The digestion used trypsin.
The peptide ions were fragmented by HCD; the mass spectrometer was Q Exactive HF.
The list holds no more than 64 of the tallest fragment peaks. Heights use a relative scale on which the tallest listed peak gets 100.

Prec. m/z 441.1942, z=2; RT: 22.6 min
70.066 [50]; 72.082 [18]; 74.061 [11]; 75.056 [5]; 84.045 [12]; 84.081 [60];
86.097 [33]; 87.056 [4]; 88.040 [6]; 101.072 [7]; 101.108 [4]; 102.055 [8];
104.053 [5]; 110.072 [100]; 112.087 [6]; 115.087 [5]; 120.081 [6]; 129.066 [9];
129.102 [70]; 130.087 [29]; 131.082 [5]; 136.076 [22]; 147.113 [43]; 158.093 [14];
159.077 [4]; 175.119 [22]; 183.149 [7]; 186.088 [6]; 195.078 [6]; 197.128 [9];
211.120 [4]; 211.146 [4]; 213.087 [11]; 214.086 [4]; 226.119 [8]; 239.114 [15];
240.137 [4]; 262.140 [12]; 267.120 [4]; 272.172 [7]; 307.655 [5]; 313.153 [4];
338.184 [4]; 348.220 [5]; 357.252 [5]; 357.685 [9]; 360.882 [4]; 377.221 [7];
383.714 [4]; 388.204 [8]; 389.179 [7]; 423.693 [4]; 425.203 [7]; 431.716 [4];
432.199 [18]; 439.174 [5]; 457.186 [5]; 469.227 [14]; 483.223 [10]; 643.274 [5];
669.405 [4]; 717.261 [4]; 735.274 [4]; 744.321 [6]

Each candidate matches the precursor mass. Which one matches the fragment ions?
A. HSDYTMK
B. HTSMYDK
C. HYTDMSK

Best fit: B

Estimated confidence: very strong
Identified fragments: 74.061 Imm-T | 84.081 Imm-K-NH3 | 88.040 Imm-D | 101.108 Imm-K | 104.053 Imm-M | 110.072 Imm-H | 129.102 y1-H2O | 130.087 y1-NH3 | 136.076 Imm-Y | 147.113 y1 | 211.120 a2 | 239.114 b2 | 262.140 y2 | 425.203 y3 | 439.174 b4-H2O | 457.186 b4 | 643.274 y5 | 717.261 b6-H2O | 735.274 b6 | 744.321 y6